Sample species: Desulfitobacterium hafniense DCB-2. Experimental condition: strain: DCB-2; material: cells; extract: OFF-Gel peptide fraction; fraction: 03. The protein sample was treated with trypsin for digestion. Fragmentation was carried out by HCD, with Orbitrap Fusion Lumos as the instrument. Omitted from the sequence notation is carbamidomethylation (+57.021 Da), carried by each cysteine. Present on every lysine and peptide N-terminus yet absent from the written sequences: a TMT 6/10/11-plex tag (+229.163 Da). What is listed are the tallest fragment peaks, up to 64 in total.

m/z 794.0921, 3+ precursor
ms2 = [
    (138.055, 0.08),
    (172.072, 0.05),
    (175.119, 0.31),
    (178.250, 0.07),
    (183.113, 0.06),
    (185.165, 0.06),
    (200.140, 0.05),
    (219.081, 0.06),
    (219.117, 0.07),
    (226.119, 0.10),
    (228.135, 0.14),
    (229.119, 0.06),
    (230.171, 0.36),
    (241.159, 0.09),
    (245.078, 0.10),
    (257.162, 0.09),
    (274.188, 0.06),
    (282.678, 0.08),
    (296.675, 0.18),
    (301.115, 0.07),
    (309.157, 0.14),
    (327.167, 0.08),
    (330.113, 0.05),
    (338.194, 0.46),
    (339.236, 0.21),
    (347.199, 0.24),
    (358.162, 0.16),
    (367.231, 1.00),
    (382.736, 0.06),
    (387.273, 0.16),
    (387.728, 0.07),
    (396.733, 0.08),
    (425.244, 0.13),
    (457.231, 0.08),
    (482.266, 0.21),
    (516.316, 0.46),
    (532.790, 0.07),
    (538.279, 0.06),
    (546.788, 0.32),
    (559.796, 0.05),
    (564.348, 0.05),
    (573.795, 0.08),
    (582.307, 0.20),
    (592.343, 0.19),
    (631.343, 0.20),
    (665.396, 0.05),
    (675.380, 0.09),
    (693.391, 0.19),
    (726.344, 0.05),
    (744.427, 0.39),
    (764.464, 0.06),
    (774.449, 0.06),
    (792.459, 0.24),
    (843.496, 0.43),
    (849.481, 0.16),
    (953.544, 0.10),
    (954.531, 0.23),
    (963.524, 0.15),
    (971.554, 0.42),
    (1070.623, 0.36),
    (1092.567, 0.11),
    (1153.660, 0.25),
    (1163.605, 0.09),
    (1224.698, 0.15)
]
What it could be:
  HPQTVGNEAM(ox)VQVIDELVR - high, 99%
Modified residues: oxidation on M10
Elemental formula: C99[13C]4H171N28[15N]O33S
Calculated monoisotopic mass: 2379.2419 Da
Precursor mass error: +5.3 ppm
Intensity explained: 93%
Bonds covered: 17 of 18
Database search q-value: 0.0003
Observed mass: 2379.254 Da
Order not shown by the fragments: P2-Q3
Annotated peaks: 367.231 [b1]; 516.316 [y4]; 338.194 [b4-H2O^2]; 843.496 [y7]; 971.554 [y8]; 744.427 [y6]; 230.171 [whole tag]; 1070.623 [y9]; 546.788 [b8^2]; 175.119 [y1]; 1153.660 [y10-CH4SO]; 347.199 [b4^2]; 792.459 [b5]; 954.531 [y8-NH3]; 339.236 [a1]; 482.266 [b7^2]; 582.307 [b9^2]; 631.343 [y5]; 592.343 [b3]; 693.391 [b4]; 296.675 [b3^2]; 387.273 [y3]; 358.162 [internal IDE]; 849.481 [b6]; 1224.698 [y11-CH4SO]; 963.524 [b7]; 228.135 [internal VQ]; 309.157 [internal PQT-H2O]; 425.244 [b6^2]; 1092.567 [b8]; 226.119 [internal PQ]; 953.544 [y8-H2O]; 245.078 [internal DE]; 675.380 [b4-H2O]; 257.162 [y2-NH3]; 1163.605 [b9]; 327.167 [internal PQT]; 573.795 [b9-NH3^2]; 396.733 [b5^2]; 457.231 [internal VIDE]; 387.728 [b5-H2O^2]; 301.115 [internal GNE]; 774.449 [b5-H2O]; 274.188 [y2]; 538.279 [b8-NH3^2]; 219.081 [internal AM(ox)]; 764.464 [a5]; 229.119 [internal ID]; 172.072 [internal GN]; 564.348 [a3]; 200.140 [internal VQ-CO]; 665.396 [a4]